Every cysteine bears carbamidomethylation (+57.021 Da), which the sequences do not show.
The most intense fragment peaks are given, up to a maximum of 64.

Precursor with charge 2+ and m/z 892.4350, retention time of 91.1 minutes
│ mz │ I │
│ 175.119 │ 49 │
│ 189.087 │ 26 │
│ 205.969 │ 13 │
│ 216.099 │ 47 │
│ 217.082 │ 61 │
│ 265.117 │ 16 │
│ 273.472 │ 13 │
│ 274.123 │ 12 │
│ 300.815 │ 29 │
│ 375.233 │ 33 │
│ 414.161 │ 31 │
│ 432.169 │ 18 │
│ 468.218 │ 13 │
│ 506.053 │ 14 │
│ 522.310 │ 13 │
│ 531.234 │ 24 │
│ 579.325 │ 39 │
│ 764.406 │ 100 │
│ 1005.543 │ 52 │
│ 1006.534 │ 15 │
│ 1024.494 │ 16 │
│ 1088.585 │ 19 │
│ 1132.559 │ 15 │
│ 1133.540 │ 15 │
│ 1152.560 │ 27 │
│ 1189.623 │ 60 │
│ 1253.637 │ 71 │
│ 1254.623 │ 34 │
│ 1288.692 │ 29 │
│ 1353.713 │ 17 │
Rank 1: SESQVTM[Oxidation]LQGQGFSLR
Match probability: 99%
Modifications: oxidation on M7
Chemical formula: C74H122N22O27S
Calculated monoisotopic mass: 1782.8570 Da
Precursor error: -0.9 ppm
Bond coverage: 9 of 15
Order taken from the database: S1-E2, S3-Q4, T6-M7, L8-Q9, G10-Q11, S14-L15
Fragment assignments:
* 764.406 = y7
* 1253.637 = y11
* 217.082 = b2
* 1005.543 = y9
* 175.119 = y1
* 216.099 = int SQ
* 579.325 = y5
* 375.233 = y3
* 414.161 = b4-H2O
* 1288.692 = y12-CH4SO
* 189.087 = a2
* 531.234 = b5
* 1088.585 = y10-CH4SO
* 432.169 = b4
* 522.310 = y4

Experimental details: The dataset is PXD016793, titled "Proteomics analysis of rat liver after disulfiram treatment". Sample origin: Rattus norvegicus. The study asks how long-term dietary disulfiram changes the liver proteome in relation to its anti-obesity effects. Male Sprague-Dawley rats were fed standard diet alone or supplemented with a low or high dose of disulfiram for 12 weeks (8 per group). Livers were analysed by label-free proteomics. Experimental condition: strain: Sprague-Dawley; material: liver; treatment: none (standard diet alone); dose: 0 mg/kg body weight; medium: standard diet; time: 12 weeks. enzyme=trypsin. Instrument used: Q Exactive. Fragmentation used: HCD.